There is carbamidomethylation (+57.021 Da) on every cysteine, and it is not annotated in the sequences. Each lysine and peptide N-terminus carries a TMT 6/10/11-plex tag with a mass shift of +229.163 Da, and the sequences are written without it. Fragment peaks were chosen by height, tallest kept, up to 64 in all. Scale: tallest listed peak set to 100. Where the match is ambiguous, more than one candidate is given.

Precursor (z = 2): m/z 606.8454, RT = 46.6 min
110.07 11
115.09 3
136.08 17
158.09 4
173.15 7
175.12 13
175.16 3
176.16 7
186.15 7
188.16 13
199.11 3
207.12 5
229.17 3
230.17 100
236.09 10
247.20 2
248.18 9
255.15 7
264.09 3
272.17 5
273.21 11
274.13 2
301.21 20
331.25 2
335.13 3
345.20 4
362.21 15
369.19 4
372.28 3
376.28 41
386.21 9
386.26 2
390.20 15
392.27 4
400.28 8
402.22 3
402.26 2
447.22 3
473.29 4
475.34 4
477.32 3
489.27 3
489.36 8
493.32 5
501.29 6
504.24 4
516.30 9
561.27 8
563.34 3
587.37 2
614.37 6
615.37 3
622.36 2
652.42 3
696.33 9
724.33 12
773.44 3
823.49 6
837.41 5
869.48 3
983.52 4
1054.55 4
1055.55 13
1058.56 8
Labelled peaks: imm Y 136.08, whole tag 230.17, int GGGY 335.13, a1 362.21, y1 376.28, b1 390.20, b2 447.22, y2 489.36, b3 504.24, b4 561.27, y3 652.42, a5 696.33, b5 724.33, y6 823.49, b6 837.41
ID: CGGGYIK
Probability: 99%
Monoisotopic mass: 1211.6738 Da
Mass error: +2.0 ppm
Cleavages seen: 6 of 6
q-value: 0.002
Measured neutral mass: 1211.676 Da
Specificity: one end was not made by the enzyme
Order taken from the database: none

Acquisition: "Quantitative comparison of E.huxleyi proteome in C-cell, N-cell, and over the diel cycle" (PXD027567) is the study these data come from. Source organism: Emiliania huxleyi. The enzyme used for digestion was trypsin. The measurements used Q Exactive HF as the mass spectrometer and HCD for fragmentation.